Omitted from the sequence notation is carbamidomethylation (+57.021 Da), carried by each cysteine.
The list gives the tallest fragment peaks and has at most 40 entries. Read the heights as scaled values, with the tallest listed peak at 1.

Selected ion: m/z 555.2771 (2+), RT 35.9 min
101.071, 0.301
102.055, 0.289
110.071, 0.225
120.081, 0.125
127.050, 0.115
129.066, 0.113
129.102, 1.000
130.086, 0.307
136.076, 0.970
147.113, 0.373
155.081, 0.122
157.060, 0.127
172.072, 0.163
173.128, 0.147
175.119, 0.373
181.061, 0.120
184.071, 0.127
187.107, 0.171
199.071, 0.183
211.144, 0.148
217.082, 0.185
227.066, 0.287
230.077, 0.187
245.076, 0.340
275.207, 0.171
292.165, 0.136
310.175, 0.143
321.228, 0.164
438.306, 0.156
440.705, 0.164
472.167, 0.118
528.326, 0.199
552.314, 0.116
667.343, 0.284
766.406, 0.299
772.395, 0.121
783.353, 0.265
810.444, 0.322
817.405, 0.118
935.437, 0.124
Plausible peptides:
1) EDVVDNYKK [firm]
Error: -0.4 ppm
Bond coverage: 6 of 8
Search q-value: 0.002
Precursor neutral mass: 1108.540 Da
Peptide ends: one end was not made by the enzyme
Explained peaks: 102.06 (a1), 129.10 (y1-H2O), 130.09 (y1-NH3), 136.08 (Y immonium), 147.11 (y1), 217.08 (a2), 227.07 (b2-H2O), 245.08 (b2), 275.21 (y2), 552.31 (y4), 667.34 (y5), 766.41 (y6)

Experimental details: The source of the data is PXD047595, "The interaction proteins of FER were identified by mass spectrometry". The sample was obtained from Arabidopsis thaliana. The proteins underwent trypsin digestion. Instrument: Q Exactive Plus, HCD.